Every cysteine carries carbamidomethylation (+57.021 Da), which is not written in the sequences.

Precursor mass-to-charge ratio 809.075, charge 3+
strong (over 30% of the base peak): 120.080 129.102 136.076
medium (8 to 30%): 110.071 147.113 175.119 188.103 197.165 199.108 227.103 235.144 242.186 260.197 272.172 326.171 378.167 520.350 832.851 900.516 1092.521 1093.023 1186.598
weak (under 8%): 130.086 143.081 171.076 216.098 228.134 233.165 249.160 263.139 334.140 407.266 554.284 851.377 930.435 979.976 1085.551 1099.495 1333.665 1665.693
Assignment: KIPEVVECHFTTGEYDLFIK (good)
Calculated mass: 2424.2035 Da
Explained intensity: 60%
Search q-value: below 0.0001
Order not fixed by the main ion series: K1-I2, P3-H9, T12-D16
Fragment matches:
  147.113 y1
  260.197 y2
  407.266 y3
  520.350 y4
  1085.551 y9
  1186.598 y10
  1333.665 y11
  1092.521 y18^2+
  242.186 b2
  129.102 y1-18
  130.086 y1-17
  326.171 int PEV
  554.284 int PEVVE
  110.071 imm. H
  120.080 imm. F
  136.076 imm. Y
  1093.023 y18^2+ isotope

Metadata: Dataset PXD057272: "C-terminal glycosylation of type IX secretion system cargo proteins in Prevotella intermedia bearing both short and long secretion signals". The sample was taken from Prevotella intermedia ATCC 25611 = DSM 20706. Conditions of this sample: strain: ATCC 25611; medium: brain-heart infusion and tryptic soy broth with hemin, vitamin K and cysteine; time: 24 h growth. The digesting enzyme was trypsin. Data acquired on Orbitrap Fusion Lumos.